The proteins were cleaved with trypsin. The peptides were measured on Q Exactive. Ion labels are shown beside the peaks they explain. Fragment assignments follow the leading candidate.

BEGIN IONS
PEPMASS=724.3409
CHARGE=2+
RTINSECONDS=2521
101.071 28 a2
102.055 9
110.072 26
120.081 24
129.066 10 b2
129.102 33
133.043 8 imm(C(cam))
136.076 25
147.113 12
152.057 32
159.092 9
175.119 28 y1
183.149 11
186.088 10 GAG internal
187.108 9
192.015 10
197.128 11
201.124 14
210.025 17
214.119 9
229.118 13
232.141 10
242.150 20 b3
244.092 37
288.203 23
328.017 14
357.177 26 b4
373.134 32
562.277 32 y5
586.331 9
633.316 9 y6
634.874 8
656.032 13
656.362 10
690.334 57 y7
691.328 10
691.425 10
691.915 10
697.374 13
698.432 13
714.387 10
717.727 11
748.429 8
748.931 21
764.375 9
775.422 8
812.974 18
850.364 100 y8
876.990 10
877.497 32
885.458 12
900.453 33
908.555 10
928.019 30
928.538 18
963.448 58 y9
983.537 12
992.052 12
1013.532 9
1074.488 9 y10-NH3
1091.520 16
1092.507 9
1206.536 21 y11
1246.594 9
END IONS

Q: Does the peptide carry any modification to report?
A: Yes, this peptide carries carbamidomethylation on C7 and carbamidomethylation on C13.

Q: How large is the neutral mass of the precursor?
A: Result 1446.667 Da; calc: (m/z − 1.00728) × 2.

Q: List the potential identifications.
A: GALDQLC[+57.0215]GAGGLC[+57.0215]R - almost certain, 99%

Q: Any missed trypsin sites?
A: Zero missed sites.